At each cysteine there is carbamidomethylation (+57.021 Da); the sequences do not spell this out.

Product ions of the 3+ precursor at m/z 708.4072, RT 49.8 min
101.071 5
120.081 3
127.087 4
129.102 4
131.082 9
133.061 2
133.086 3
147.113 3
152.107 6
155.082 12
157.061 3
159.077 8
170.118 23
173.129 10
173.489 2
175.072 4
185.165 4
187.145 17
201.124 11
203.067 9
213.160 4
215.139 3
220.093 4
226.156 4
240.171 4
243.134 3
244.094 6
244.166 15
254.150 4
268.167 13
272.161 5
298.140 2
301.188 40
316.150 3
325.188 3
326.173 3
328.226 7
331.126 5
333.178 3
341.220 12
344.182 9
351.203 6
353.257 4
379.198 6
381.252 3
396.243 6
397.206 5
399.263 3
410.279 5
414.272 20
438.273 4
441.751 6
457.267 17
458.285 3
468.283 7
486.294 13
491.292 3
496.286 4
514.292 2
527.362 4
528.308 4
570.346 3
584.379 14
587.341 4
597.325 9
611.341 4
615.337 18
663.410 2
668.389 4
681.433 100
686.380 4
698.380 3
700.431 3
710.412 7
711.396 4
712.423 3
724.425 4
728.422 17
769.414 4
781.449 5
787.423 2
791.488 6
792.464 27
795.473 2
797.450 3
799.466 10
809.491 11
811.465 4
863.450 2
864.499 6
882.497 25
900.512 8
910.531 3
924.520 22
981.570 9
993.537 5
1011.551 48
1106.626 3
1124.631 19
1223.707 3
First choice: SALK[+86.0368]ELATVLSDQPGLLGPK, probability 90%
PTMs: hydroxyisobutyrylation on K4 | Elemental formula: C95H163N23O31 | Theoretical neutral mass: 2122.1885 Da | Backbone bonds with an ion: 18 of 19 | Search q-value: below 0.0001 | Precursor neutral mass: 2122.200 Da
Annotation:
101.071: immonium Q
127.087: internal-PG-CO
129.102: y1-H2O
131.082: a2
147.113: y1
155.082: internal-PG
159.077: b2
173.129: internal-TV-CO
175.072: internal-SD-CO
185.165: internal-VL-CO
201.124: internal-TV
203.067: internal-SD
213.160: internal-VL
215.139: internal-EL-CO
226.156: y2-H2O
243.134: internal-EL
244.094: internal-DQ
244.166: y2
254.150: b3-H2O
268.167: internal-PGL
272.161: b3
298.140: internal-LSD-H2O
301.188: y3
316.150: internal-LSD
326.173: internal-K[+86.0368]E-H2O
328.226: internal-LK[+86.0368]
331.126: internal-SDQ
341.220: y7++
344.182: internal-K[+86.0368]E
381.252: internal-PGLL
399.263: internal-ALK[+86.0368]
414.272: y4
438.273: internal-PGLLG
441.751: b8-H2O++
457.267: internal-LK[+86.0368]E
468.283: b4-H2O
486.294: b4
491.292: b9-H2O++
527.362: y5
528.308: internal-ALK[+86.0368]E
584.379: y6
587.341: a5
597.325: b5-H2O
615.337: b5
681.433: y7
700.431: a6
710.412: b6-H2O
711.396: b6-NH3
728.422: b6
781.449: b7-H2O
792.464: y8-NH3
799.466: b7
809.491: y8
882.497: b8-H2O
900.512: b8
924.520: y9
981.570: b9-H2O
993.537: y10-H2O
1011.551: y10
1106.626: y11-H2O
1124.631: y11
1223.707: y12

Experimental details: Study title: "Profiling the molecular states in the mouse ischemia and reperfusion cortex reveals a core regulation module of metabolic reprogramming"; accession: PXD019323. Biological source: Mus musculus. Protease for the digest: trypsin. The measurements used Q Exactive Plus as the mass spectrometer and HCD for fragmentation.